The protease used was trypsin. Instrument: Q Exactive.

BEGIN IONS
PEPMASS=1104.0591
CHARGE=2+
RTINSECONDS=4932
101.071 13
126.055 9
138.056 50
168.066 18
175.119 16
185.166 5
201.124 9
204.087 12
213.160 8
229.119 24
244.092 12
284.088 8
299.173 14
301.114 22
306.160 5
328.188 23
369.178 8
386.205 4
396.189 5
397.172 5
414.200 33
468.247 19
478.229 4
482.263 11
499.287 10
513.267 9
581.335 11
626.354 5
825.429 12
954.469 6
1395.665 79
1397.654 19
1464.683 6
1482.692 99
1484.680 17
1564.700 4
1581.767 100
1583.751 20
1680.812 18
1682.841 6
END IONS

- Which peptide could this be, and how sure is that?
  {"LGQDLVVSPTNEESFTALMR": "99%"}

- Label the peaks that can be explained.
  101.071 -> Imm-Q, 175.119 -> y1, 185.166 -> int. LV-28, 201.124 -> int. DL-28, 213.160 -> int. LV, 229.119 -> int. DL, 244.092 -> int. QD, 299.173 -> b3, 301.114 -> int. GQD, 306.160 -> y2, 328.188 -> int. DLV, 386.205 -> a4, 396.189 -> b4-18, 397.172 -> b4-17, 414.200 -> b4, 626.354 -> b6, 825.429 -> y7, 954.469 -> y8, 1395.665 -> y12, 1464.683 -> y13-18, 1482.692 -> y13, 1581.767 -> y14, 1680.812 -> y15

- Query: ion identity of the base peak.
  m/z 1581.767 is assigned as y14, that is, the last 14 residues (VSPTNEESFTALMR), charge 1+.

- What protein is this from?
  Proline--tRNA ligase (proS, A0AA87NRP9, Treponema medium), residues 100 to 119.